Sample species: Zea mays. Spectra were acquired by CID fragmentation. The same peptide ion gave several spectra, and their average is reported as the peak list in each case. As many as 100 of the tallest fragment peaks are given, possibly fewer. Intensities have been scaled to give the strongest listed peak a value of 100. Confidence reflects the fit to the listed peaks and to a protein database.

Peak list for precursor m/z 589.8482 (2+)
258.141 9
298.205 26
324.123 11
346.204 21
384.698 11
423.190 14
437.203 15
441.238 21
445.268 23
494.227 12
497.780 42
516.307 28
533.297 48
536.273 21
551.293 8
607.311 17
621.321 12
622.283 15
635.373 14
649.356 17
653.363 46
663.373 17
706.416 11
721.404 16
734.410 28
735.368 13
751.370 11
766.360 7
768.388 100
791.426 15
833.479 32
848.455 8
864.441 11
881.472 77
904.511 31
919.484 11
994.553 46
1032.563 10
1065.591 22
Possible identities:
1) LALIDHAVAQK (prob. 0.99)
Elemental formula: C53H91N15O15 | Theoretical neutral mass: 1177.6819 Da | Order not fixed by the main ion series: none
Peak labels:
768.388: y7
881.472: y8
533.297: y10^2
653.363: y6
994.553: y9
497.780: y9^2
833.479: b8
904.511: b9
516.307: y5
734.410: b7
298.205: b3
445.268: y4
1065.591: y10
441.238: y8^2
346.204: y3
663.373: b6
437.203: internal IDHA
635.373: a6
423.190: internal DHAV
384.698: y7^2
864.441: y8-NH3
324.123: internal DHA
706.416: a7
1032.563: b10
258.141: y2-NH3